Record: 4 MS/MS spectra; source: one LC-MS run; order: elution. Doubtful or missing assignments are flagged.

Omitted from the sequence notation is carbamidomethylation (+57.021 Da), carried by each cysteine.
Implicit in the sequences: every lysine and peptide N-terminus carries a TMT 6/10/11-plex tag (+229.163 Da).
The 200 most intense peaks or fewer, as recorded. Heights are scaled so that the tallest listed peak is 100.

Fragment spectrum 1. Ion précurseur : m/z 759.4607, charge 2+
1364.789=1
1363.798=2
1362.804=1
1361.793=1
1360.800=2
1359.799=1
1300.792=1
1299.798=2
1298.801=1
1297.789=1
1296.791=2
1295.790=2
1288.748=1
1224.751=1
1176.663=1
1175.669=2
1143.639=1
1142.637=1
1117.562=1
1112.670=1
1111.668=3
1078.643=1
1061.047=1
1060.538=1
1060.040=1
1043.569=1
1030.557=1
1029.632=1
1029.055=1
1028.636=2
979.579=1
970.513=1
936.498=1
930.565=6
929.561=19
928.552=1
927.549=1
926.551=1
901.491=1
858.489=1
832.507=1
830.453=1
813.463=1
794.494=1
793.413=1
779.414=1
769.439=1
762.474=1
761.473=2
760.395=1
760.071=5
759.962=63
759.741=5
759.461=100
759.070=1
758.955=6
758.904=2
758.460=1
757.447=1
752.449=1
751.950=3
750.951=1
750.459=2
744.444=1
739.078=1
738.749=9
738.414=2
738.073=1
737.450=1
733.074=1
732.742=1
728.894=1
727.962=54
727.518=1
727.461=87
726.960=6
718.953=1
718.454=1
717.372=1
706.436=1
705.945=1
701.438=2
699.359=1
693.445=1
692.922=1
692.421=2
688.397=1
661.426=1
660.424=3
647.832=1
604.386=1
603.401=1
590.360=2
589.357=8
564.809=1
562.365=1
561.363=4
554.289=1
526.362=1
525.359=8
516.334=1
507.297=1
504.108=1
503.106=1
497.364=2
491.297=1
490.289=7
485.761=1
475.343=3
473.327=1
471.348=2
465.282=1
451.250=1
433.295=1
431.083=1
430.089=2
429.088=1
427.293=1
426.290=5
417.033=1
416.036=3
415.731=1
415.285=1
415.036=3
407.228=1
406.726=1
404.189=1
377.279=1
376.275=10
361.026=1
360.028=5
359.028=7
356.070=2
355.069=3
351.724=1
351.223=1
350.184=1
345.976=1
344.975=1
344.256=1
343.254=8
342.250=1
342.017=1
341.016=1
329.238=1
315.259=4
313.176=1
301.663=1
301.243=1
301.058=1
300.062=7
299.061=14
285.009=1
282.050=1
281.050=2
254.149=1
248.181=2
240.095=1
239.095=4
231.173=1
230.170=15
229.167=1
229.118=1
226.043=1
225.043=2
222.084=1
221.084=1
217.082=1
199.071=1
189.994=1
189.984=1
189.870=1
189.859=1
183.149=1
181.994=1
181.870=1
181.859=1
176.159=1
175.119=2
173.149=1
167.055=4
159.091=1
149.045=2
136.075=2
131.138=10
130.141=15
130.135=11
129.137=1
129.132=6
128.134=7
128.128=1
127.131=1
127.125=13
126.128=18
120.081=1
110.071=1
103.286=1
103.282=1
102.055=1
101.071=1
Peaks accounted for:
| m/z | ion |
|---|---|
| 376.275 | y_1 +K |
| 475.343 | y_2 +V |
| 603.401 | y_3 +Q |
| 660.424 | y_4 +G |
| 761.473 | y_5 +T |
| 832.507 | y_6 +A |
| 929.561 | y_7 +P |
| 465.282 | y_7(2+) |
| 1028.636 | y_8 +V |
| 1175.669 | y_9 +M(+15.99) |
| 343.254 | b_1 +L |
| 490.289 | b_2 +M(+15.99) |
| 589.357 | b_3 +V |
| 757.447 | b_5 +PA |
| 858.489 | b_6 +T |
| 1043.569 | b_8 +GQ |
| 1142.637 | b_9 +V |
| 744.444 | y_5-17 |
| 1111.668 | y_9-64 |
| 426.290 | b_2-64 |
| 525.359 | b_3-64 |
| 693.445 | b_5-64 |
| 794.494 | b_6-64 |
| 979.579 | b_8-64 |
| 1078.643 | b_9-64 |
| 315.259 | a_1 |
| 561.363 | a_3 |
| 727.461 | p-64(2+) |
| 750.459 | p-18(2+) |
| 759.461 | p(2+) |
| 554.289 | internal PATGQV |
| 101.071 | Imm-Q |
| 230.170 | tag ion |
| 126.128 | reporter ion |
| 127.125 | reporter ion |
| 127.131 | reporter ion |
| 128.128 | reporter ion |
| 128.134 | reporter ion |
| 129.132 | reporter ion |
| 129.137 | reporter ion |
| 130.135 | reporter ion |
| 130.141 | reporter ion |
| 131.138 | reporter ion |
| 231.173 | tag ion M+1 |
| 344.256 | b_1 M+1 |
| 377.279 | y_1 M+1 |
| 427.293 | b_2-64 M+1 |
| 526.362 | b_3-64 M+1 |
| 562.365 | a_3 M+1 |
| 590.360 | b_3 M+1 |
| 661.426 | y_4 M+1 |
| 727.962 | p-64(2+) M+1 |
| 759.962 | p(2+) M+1 |
| 762.474 | y_5 M+1 |
| 930.565 | y_7 M+1 |
| 1029.632 | y_8 M+1 |
| 1112.670 | y_9-64 M+1 |
| 1143.639 | b_9 M+1 |
| 1176.663 | y_9 M+1 |
Call: LM(+15.99)VPATGQVK 0.50 or IM(+15.99)VPATGQVK 0.50
I/L variants: identical fragment masses.

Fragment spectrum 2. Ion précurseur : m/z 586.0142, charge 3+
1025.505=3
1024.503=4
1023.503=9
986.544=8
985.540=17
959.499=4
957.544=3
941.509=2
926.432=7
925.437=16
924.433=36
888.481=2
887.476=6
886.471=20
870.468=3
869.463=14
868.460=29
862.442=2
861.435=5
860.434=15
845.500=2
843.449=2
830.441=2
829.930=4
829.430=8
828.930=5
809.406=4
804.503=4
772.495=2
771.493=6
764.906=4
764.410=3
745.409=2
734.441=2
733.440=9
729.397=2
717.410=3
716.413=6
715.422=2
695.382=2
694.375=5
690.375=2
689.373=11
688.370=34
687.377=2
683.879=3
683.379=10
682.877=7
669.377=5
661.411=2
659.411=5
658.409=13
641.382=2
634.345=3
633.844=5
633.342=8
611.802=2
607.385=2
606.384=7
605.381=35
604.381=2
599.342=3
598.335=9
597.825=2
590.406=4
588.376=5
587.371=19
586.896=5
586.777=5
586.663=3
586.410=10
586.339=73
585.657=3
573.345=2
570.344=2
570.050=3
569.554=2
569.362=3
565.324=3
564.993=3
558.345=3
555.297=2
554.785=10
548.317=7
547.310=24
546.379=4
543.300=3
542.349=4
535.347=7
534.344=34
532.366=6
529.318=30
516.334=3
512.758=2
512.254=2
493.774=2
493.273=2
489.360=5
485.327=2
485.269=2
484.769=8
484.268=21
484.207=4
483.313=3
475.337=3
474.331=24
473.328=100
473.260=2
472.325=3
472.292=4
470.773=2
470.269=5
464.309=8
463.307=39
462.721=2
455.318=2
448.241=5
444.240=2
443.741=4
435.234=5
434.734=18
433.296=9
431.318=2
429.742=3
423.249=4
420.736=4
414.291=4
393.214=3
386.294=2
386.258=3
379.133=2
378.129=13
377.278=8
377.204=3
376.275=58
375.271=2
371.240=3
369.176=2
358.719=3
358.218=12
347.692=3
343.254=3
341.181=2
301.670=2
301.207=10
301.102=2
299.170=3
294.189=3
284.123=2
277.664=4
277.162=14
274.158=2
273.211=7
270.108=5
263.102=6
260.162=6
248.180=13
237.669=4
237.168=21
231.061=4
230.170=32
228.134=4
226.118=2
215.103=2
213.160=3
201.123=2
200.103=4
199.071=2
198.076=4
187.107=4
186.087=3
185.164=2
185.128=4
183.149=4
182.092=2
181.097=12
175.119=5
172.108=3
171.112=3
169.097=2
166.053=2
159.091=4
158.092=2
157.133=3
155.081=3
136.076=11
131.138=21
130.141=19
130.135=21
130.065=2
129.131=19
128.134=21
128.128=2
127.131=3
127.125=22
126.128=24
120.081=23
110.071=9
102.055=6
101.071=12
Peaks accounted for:
| m/z | ion |
|---|---|
| 376.275 | y_1 +K |
| 473.328 | y_2 +P |
| 237.168 | y_2(2+) |
| 294.189 | y_3(2+) +N |
| 658.409 | y_4 +A |
| 771.493 | y_5 +L |
| 343.254 | b_1 +L |
| 472.292 | b_2 +E |
| 573.345 | b_3 +T |
| 688.370 | b_4 +D |
| 886.471 | b_6 +PT |
| 985.540 | b_7 +V |
| 455.318 | y_2-18 |
| 569.362 | y_3-18 |
| 570.344 | y_3-17 |
| 641.382 | y_4-17 |
| 868.460 | b_6-18 |
| 957.544 | a_7 |
| 299.170 | internal LAN |
| 102.055 | Imm-E |
| 230.170 | tag ion |
| 126.128 | reporter ion |
| 127.125 | reporter ion |
| 127.131 | reporter ion |
| 128.128 | reporter ion |
| 128.134 | reporter ion |
| 129.131 | reporter ion |
| 130.135 | reporter ion |
| 130.141 | reporter ion |
| 131.138 | reporter ion |
| 237.669 | y_2(2+) M+1 |
| 377.278 | y_1 M+1 |
| 474.331 | y_2 M+1 |
| 475.337 | y_2 M+2 |
| 659.411 | y_4 M+1 |
| 689.373 | b_4 M+1 |
| 690.375 | b_4 M+2 |
| 772.495 | y_5 M+1 |
| 869.463 | b_6-18 M+1 |
| 870.468 | b_6-18 M+2 |
| 887.476 | b_6 M+1 |
| 888.481 | b_6 M+2 |
| 986.544 | b_7 M+1 |
Call: LETDPTVLANPK 0.99
Mass error: +1.4 ppm

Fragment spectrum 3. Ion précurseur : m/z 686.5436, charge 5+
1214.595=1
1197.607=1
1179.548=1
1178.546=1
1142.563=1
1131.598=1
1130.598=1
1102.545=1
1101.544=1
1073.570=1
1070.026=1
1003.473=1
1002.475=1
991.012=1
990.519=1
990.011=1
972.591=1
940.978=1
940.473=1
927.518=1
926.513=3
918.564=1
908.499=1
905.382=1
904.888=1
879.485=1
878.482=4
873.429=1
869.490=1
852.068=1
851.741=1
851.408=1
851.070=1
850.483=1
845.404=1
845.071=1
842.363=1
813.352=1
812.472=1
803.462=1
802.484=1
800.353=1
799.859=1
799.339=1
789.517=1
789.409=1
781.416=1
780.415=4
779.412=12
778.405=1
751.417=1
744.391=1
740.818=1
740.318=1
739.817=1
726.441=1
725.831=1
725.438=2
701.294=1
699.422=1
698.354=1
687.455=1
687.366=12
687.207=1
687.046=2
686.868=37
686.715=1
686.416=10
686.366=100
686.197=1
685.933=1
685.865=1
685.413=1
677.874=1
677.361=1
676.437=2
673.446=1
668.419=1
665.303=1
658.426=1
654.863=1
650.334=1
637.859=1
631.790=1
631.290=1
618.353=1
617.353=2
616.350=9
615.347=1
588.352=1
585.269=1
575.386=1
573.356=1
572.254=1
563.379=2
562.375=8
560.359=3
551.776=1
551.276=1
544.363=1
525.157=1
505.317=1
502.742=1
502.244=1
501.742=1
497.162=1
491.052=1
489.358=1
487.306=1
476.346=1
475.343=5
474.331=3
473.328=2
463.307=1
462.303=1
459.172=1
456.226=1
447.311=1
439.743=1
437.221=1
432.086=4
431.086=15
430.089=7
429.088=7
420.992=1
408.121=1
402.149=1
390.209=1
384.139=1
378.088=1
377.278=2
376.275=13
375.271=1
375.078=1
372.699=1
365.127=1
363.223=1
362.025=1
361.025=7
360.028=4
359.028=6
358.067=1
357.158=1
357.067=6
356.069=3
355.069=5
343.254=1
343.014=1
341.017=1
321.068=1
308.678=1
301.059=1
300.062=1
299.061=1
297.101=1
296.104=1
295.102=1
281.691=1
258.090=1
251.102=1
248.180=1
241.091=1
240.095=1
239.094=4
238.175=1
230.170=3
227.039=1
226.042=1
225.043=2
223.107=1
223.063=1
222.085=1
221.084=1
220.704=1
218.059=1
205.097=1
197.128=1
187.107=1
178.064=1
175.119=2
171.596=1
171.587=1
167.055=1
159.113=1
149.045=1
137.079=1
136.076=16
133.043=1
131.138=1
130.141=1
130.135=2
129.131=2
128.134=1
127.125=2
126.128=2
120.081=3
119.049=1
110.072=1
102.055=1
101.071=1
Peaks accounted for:
| m/z | ion |
|---|---|
| 376.275 | y_1 +K |
| 475.343 | y_2 +V |
| 238.175 | y_2(2+) |
| 562.375 | y_3 +S |
| 281.691 | y_3(2+) |
| 725.438 | y_4 +Y |
| 363.223 | y_4(2+) |
| 812.472 | y_5 +S |
| 869.490 | y_6 +G |
| 926.513 | y_7 +G |
| 1130.598 | y_9 +GF |
| 725.831 | y_11(2+) +CC |
| 851.070 | y_18(3+) |
| 487.306 | b_3 +SGL |
| 616.350 | b_4 +E |
| 779.412 | b_5 +Y |
| 878.482 | b_6 +V |
| 940.473 | b_12(2+) |
| 990.011 | b_13(2+) +V |
| 1070.026 | b_14(2+) +C |
| 1178.546 | b_16(2+) +CG |
| 544.363 | y_3-18 |
| 908.499 | y_7-18 |
| 588.352 | a_4 |
| 751.417 | a_5 |
| 850.483 | a_6 |
| 357.158 | internal VPC |
| 365.127 | internal CGF |
| 378.088 | internal CCG |
| 525.157 | internal CCGF |
| 615.347 | internal PCK |
| 744.391 | internal PCKE |
| 873.429 | internal PCKEE |
| 1002.475 | internal PCKEEE |
| 102.055 | Imm-E |
| 120.081 | Imm-F |
| 133.043 | Imm-C(cam) |
| 136.076 | Imm-Y |
| 230.170 | tag ion |
| 126.128 | reporter ion |
| 127.125 | reporter ion |
| 128.134 | reporter ion |
| 129.131 | reporter ion |
| 130.135 | reporter ion |
| 130.141 | reporter ion |
| 131.138 | reporter ion |
| 137.079 | Imm-Y M+1 |
| 377.278 | y_1 M+1 |
| 476.346 | y_2 M+1 |
| 563.379 | y_3 M+1 |
| 617.353 | b_4 M+1 |
| 618.353 | b_4 M+2 |
| 726.441 | y_4 M+1 |
| 780.415 | b_5 M+1 |
| 781.416 | b_5 M+2 |
| 851.408 | y_18(3+) M+1 |
| 851.741 | y_18(3+) M+2 |
| 852.068 | y_18(3+) M+3 |
| 879.485 | b_6 M+1 |
| 927.518 | y_7 M+1 |
| 940.978 | b_12(2+) M+1 |
| 990.519 | b_13(2+) M+1 |
| 991.012 | b_13(2+) M+2 |
| 1003.473 | internal PCKEEE M+1 |
| 1131.598 | y_9 M+1 |
Call: SGLEYVPCKEEEVCCGFGGSYSVK 0.99
Mass error: +3.2 ppm

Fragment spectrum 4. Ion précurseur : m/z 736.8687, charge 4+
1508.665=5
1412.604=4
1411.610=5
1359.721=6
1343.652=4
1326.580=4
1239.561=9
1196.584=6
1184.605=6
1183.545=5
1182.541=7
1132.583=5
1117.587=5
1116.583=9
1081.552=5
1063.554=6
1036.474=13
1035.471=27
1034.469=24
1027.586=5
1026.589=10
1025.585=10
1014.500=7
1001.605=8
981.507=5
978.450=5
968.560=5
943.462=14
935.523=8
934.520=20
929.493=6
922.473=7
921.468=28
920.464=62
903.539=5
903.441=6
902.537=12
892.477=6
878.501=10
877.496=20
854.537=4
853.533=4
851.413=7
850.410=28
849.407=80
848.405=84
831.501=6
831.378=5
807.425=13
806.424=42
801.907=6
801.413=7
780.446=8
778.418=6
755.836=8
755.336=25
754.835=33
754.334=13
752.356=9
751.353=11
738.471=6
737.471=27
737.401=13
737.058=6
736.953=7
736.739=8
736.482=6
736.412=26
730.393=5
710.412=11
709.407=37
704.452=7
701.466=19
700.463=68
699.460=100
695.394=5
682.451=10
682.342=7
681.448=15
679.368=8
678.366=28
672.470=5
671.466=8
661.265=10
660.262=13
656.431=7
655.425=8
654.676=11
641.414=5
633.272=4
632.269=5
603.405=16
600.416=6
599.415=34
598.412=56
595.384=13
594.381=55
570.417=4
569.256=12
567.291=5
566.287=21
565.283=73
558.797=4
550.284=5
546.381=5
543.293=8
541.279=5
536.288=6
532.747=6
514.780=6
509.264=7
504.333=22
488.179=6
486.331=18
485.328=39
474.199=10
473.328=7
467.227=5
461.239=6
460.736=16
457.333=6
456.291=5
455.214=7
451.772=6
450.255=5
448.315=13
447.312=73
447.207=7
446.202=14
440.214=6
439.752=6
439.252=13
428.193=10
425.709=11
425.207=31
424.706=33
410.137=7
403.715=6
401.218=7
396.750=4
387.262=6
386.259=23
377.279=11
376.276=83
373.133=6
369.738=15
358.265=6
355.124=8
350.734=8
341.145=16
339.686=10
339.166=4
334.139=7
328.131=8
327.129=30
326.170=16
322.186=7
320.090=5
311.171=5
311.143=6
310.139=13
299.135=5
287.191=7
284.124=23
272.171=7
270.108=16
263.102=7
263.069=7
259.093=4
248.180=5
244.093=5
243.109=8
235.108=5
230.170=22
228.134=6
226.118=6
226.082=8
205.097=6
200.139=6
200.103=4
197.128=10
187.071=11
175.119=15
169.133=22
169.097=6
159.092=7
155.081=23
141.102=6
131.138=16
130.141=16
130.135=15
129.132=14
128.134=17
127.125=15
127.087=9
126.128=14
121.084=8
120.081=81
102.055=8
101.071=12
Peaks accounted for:
| m/z | ion |
|---|---|
| 376.276 | y_1 +K |
| 447.312 | y_2 +A |
| 594.381 | y_3 +F |
| 709.407 | y_4 +D |
| 780.446 | y_5 +A |
| 877.496 | y_6 +P |
| 439.252 | y_6(2+) |
| 934.520 | y_7 +G |
| 1081.552 | y_8 +M(+15.99) |
| 541.279 | y_8(2+) |
| 1196.584 | y_9 +D |
| 1343.652 | y_10 +F |
| 287.191 | b_1 +G |
| 450.255 | b_2 +Y |
| 565.283 | b_3 +D |
| 678.366 | b_4 +L |
| 806.424 | b_5 +Q |
| 920.464 | b_6 +N |
| 1116.583 | b_8 +PV |
| 358.265 | y_1-18 |
| 1132.583 | y_9-64 |
| 903.441 | b_6-17 |
| 892.477 | a_6 |
| 226.118 | internal GPA |
| 284.124 | internal PAD |
| 311.171 | internal NPV |
| 320.090 | internal DM(+15.99)G |
| 326.170 | internal PVE |
| 334.139 | internal ADF |
| 341.145 | internal GPAD |
| 355.124 | internal EEN-18 |
| 373.133 | internal EEN |
| 410.137 | internal FDM(+15.99) |
| 440.214 | internal NPVE |
| 455.214 | internal PVEE |
| 569.256 | internal PVEEN |
| 682.342 | internal PVEENI |
| 101.071 | Imm-Q |
| 102.055 | Imm-E |
| 120.081 | Imm-F |
| 230.170 | tag ion |
| 126.128 | reporter ion |
| 127.125 | reporter ion |
| 128.134 | reporter ion |
| 129.132 | reporter ion |
| 130.135 | reporter ion |
| 130.141 | reporter ion |
| 131.138 | reporter ion |
| 121.084 | Imm-F M+1 |
| 377.279 | y_1 M+1 |
| 439.752 | y_6(2+) M+1 |
| 448.315 | y_2 M+1 |
| 566.287 | b_3 M+1 |
| 567.291 | b_3 M+2 |
| 595.384 | y_3 M+1 |
| 679.368 | b_4 M+1 |
| 710.412 | y_4 M+1 |
| 807.425 | b_5 M+1 |
| 878.501 | y_6 M+1 |
| 921.468 | b_6 M+1 |
| 922.473 | b_6 M+2 |
| 935.523 | y_7 M+1 |
| 1117.587 | b_8 M+1 |
Call: GYDLQNPVEENIFDM(+15.99)GPADFAK 0.99
Mass error: +3.1 ppm

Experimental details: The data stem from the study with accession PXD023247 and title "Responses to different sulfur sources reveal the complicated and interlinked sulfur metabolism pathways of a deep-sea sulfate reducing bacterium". Material from Oceanidesulfovibrio marinus was analysed. Experimental condition: run type: fraction series; strain: CS1; material: cells. enzyme=trypsin. Acquired on Q Exactive Plus with HCD.